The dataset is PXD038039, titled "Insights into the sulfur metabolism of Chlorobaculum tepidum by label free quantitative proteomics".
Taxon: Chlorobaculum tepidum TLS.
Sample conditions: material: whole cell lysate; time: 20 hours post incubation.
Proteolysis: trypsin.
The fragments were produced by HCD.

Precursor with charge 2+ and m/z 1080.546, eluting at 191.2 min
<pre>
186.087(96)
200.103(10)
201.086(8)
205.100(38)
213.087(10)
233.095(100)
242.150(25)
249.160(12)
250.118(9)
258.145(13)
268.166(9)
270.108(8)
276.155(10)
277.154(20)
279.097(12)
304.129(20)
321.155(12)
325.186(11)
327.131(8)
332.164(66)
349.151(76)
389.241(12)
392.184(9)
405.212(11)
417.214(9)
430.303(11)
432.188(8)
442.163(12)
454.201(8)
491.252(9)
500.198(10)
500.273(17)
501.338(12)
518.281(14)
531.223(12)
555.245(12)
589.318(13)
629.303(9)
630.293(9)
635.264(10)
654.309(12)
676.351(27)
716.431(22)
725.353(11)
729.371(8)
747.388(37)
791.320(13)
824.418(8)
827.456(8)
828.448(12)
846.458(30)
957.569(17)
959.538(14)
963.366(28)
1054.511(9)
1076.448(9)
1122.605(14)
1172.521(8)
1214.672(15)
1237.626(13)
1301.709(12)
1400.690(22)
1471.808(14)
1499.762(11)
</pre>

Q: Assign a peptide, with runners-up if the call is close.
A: ANYLQAVYDYLVASAELEK (prob. 99%)

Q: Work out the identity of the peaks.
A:
| m/z | ion |
|---|---|
| 276.16 | y2 |
| 389.24 | y3 |
| 518.28 | y4 |
| 589.32 | y5 |
| 676.35 | y6 |
| 747.39 | y7 |
| 846.46 | y8 |
| 959.54 | y9 |
| 1122.61 | y10 |
| 1237.63 | y11 |
| 1400.69 | y12 |
| 1499.76 | y13 |
| 186.09 | b2 |
| 349.15 | b3 |
| 258.15 | y2-H2O |
| 500.27 | y4-H2O |
| 729.37 | y7-H2O |
| 828.45 | y8-H2O |
| 321.16 | a3 |
| 392.18 | DYL internal |
| 405.21 | YLQ internal |
| 442.16 | YDY internal |
| 491.25 | DYLV internal |
| 555.25 | YDYL internal |

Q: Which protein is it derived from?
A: Outer membrane efflux protein, putative (CT0758, Q8KED1), residues 450 to 468.

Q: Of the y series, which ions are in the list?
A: y2, y3, y4, y5, y6, y7, y8, y9, y10, y11, y12 and y13.